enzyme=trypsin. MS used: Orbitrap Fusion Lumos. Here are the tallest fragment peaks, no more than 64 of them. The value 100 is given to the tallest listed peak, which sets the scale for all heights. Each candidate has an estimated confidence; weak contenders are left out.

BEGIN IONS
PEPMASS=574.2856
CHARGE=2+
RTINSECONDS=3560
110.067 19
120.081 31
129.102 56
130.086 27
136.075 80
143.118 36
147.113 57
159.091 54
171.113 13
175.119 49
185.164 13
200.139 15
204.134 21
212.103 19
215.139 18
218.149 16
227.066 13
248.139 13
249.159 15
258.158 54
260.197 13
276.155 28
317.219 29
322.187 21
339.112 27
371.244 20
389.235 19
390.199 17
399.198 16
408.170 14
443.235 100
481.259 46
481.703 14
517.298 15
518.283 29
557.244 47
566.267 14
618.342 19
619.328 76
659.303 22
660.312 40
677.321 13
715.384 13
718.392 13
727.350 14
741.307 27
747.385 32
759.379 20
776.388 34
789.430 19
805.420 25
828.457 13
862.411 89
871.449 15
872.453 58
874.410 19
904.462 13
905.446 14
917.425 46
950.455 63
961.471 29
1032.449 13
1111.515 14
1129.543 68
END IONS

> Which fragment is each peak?
y8 862.411, y1 147.113, y1-H2O 129.102, a2 258.158, Imm-W 159.091, y7 747.385, y9 961.471, y3 317.219, y1-NH3 130.086, y2 204.134, y6 618.342, y5 517.298

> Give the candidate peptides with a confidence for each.
WVDETAELGK
Estimated probability: 99%

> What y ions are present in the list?
y1, y2, y3, y5, y6, y7, y8 and y9.

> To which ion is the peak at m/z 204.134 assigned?
The identity of the m/z 204.134 peak is y2: the last 2 residues (GK), charge 1+.

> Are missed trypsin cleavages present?
Zero missed sites.

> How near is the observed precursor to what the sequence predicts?
Computed m/z 574.2851, giving +0.8 ppm error.